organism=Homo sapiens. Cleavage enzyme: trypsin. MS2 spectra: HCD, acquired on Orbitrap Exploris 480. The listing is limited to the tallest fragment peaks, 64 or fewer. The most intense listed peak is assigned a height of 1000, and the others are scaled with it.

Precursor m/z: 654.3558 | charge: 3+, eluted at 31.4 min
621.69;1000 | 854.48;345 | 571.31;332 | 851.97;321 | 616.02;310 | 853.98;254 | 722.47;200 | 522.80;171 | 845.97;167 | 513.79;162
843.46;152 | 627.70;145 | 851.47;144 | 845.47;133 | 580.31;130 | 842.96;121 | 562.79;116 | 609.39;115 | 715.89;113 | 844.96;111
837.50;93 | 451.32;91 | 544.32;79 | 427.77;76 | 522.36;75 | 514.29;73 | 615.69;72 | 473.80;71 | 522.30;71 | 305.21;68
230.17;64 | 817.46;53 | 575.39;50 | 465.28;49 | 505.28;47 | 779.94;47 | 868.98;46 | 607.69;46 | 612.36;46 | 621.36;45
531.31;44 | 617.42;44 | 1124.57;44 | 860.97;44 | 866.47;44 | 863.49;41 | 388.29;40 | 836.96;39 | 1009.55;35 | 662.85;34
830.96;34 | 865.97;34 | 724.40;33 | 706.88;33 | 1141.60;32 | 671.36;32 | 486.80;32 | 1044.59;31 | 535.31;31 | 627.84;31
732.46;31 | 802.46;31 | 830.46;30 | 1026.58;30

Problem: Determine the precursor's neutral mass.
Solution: Neutral mass: 1960.046 Da; formula: (m/z − 1.00728) × 3.

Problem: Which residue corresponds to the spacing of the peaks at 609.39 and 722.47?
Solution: That is a gap of 113.08, so it matches leucine or isoleucine (L/I) (residue mass 113.08).

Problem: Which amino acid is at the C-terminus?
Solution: It is lysine (K).

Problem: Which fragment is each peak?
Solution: 621.69 [prec-H3PO4+++], 571.31 [b8-H3PO4++], 722.47 [y4], 513.79 [b7-H3PO4++], 609.39 [y3], 837.50 [y5], 451.32 [y1], 427.77 [b5-H3PO4++], 522.36 [y2], 305.21 [whole tag], 505.28 [y7++], 617.42 [b2], 1009.55 [y7], 706.88 [b11-H3PO4++], 1141.60 [b8-H3PO4], 671.36 [b10-H3PO4++], 627.84 [b9-H3PO4++], 1026.58 [b7-H3PO4]

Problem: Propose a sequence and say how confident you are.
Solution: (tmtpro)-RRPAS(ph)GDDLSAK(tmtpro) (99%)

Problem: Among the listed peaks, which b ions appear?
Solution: b2.

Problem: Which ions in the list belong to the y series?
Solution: y1, y2, y3, y4, y5 and y7.

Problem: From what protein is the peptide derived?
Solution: DCN1-like protein 4 (DCUN1D4, Q92564), residues 67 to 78.

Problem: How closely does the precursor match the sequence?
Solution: The theoretical m/z is 654.3536, which gives an error of +3.4 ppm.